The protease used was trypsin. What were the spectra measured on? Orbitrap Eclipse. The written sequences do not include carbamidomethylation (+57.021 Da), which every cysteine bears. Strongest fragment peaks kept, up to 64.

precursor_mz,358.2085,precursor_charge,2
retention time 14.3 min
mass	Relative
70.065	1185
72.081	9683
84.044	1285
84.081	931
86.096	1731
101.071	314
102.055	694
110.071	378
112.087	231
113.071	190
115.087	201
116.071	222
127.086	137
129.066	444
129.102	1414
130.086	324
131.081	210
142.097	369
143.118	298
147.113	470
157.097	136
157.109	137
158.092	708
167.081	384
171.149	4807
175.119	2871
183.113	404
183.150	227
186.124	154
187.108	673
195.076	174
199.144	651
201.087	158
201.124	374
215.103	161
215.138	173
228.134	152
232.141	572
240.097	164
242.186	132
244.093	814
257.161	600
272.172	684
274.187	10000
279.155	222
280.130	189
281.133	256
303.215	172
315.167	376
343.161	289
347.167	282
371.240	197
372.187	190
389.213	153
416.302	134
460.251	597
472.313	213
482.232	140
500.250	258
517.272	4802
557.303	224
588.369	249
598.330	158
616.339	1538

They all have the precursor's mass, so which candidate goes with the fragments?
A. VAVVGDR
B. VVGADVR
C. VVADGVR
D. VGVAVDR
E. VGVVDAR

Answer: B
The counts of b and y ions that match are 3 for A, 7 for B, 5 for C, 5 for D and 4 for E.

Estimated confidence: almost certain
Identified fragments:
y2: 274.187
Imm-V: 72.081
a2: 171.149
y5: 517.272
y1: 175.119
y6: 616.339
int. VG-CO: 129.102
int. GAD: 244.093
y1-NH3: 158.092
int. DV-CO: 187.108
b2: 199.144
y2-NH3: 257.161
y4: 460.251
int. GA: 129.066
int. GA-CO: 101.071
int. VGAD: 343.161
y5-NH3: 500.250
Imm-R-NH3: 112.087
y3-NH3: 372.187
int. DV: 215.103
y6-H2O: 598.330
y3: 389.213
int. VGA: 228.134
y1-H2O: 157.109
int. VG: 157.097